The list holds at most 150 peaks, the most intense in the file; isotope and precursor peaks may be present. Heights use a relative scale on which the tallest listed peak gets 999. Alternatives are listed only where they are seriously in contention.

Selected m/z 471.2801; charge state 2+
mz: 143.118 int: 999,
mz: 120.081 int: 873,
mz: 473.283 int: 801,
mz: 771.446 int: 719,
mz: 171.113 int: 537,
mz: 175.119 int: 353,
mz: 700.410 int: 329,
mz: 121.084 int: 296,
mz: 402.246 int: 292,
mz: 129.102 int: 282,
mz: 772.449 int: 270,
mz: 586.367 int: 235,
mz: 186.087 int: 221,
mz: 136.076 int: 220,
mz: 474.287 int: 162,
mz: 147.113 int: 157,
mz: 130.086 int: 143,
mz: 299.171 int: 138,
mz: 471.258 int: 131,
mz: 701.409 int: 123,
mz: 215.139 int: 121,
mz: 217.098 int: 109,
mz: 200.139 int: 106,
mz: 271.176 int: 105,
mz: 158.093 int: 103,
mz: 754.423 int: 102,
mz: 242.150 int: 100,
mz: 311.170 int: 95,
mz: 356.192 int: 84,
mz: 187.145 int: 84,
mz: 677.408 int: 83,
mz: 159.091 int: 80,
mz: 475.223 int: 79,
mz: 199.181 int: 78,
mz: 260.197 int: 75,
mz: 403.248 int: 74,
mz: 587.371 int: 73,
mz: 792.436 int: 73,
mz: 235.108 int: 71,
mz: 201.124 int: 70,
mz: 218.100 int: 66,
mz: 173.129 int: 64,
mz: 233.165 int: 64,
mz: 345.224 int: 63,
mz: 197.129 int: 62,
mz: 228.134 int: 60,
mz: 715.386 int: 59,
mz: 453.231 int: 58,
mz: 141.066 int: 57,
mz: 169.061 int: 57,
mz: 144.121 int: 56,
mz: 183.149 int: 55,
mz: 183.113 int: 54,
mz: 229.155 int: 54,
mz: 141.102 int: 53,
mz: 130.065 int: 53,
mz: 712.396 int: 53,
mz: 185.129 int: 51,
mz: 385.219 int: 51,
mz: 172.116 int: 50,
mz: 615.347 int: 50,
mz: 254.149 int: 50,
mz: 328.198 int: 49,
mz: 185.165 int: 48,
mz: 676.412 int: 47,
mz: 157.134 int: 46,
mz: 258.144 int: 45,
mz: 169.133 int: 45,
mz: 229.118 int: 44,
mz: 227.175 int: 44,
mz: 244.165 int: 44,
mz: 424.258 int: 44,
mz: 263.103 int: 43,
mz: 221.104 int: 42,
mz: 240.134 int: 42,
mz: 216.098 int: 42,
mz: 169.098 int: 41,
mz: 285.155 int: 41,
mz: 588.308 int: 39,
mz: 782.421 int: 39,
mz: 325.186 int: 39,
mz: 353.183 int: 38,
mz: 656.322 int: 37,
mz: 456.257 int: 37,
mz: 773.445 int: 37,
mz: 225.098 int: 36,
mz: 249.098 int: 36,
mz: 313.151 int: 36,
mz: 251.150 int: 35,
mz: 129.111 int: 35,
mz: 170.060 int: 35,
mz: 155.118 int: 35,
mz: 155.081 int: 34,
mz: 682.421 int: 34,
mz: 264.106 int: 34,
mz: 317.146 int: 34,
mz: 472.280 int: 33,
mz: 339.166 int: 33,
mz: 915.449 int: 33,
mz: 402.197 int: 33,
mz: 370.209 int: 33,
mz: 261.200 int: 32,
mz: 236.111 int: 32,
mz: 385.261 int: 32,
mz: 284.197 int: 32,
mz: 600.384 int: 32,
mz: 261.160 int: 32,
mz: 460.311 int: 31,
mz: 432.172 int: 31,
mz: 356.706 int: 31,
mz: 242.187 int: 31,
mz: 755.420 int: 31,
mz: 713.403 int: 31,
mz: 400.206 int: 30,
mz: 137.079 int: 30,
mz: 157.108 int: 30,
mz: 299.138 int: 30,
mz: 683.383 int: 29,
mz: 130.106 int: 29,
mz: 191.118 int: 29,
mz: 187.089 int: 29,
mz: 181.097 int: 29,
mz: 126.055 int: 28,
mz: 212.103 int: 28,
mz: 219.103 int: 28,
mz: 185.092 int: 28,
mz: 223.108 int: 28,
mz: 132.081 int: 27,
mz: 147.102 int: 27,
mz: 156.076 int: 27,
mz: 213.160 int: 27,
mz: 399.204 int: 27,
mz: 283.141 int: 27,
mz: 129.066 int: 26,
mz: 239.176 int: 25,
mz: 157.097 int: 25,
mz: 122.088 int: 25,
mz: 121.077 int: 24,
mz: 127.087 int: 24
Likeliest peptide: AVANIAGGIR
Conf.: high
Mods: none
Formula: C40H72N14O12
Theoretical neutral mass: 940.5454 Da
Intensity explained: 51%
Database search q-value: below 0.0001
Order taken from the database: A1-V2, G8-I9
Assignments: y1 (175.119) | y3 (345.224) | y4 (402.246) | y5 (473.283) | y6 (586.367) | y7 (700.410) | y8 (771.446) | b2 (171.113) | b3 (242.150) | b4 (356.192) | y1-H2O (157.108) | y1-NH3 (158.093) | y2-NH3 (271.176) | y3-NH3 (328.198) | y4-NH3 (385.219) | y5-NH3 (456.257) | y7-NH3 (683.383) | y8-NH3 (754.423) | b4-NH3 (339.166) | a2 (143.118) | internal AG (129.066) | internal IA-CO (157.134) | internal IA (185.129) | internal AN (186.087) | internal NI-CO (200.139) | internal NI (228.134) | internal VAN (285.155) | internal ANI (299.171) | internal ANIA (370.209) | a2 isotope (144.121) | b2 isotope (172.116) | internal AN isotope (187.089) | y4 isotope (403.248) | y5 isotope (474.287) | y6 isotope (587.371) | y7 isotope (701.409) | y8-NH3 isotope (755.420) | y8 isotope (772.449)

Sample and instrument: In terms of species, the sample is from Mus musculus. The study examines how loss of complex I subunit NDUFS4, in a mouse model of Leigh syndrome, affects complex I structure, assembly and function. This dataset gives label-free relative quantification of proteins in kidney mitochondrial membranes from wild-type and ndufs4 knockout littermates, with repeated injections of one sample per genotype. Protein digestion was performed with trypsin. Fragmentation: HCD; instrument: Q Exactive HF.